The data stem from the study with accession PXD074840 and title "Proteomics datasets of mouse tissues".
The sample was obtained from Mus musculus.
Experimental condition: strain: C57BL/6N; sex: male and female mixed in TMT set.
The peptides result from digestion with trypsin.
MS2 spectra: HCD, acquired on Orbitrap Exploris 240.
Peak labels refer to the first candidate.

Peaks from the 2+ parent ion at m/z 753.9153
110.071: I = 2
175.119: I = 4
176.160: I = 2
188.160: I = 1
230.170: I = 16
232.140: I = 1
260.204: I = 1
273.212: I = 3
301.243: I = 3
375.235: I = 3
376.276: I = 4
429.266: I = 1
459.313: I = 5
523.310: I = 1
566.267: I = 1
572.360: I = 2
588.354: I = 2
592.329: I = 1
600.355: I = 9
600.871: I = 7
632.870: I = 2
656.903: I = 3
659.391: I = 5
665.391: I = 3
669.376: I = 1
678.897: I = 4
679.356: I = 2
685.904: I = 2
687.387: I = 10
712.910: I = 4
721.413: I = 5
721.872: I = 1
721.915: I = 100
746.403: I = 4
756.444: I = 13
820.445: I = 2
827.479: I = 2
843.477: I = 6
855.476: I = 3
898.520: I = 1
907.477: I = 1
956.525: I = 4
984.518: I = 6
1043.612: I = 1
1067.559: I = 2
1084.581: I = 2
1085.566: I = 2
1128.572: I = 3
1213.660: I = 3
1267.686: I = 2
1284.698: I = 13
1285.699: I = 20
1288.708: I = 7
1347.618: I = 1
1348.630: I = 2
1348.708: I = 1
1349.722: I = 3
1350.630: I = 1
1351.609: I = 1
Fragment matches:
tag ion	230.170
y1	376.276
y2-CH4SO	459.313
y2	523.310
a3	572.360
y3-CH4SO	588.354
b3	600.355
y7-CH4SO++	600.871
y7++	632.870
a4	659.391
b4-H2O	669.376
b4	687.387
precursor-CH4SO++	721.915
y5-CH4SO	756.444
y5	820.445
a6	827.479
y6-CH4SO	843.477
b6	855.476
y6	907.477
a7	956.525
b7	984.518
b8-CH4SO	1067.559
Candidate peptides:
1) (+42.01)-AEK(+229.16)SPAEM(+15.99)K(+229.16): probable, 90%
Mods: acetylation on the N-terminus, a TMT 6/10/11-plex tag on K3, oxidation on M8 and a TMT 6/10/11-plex tag on K9
Monoisotopic mass: 1505.8165 Da
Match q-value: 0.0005
Precursor neutral mass: 1505.816 Da
Order not shown by the fragments: A1-E2, P5-A6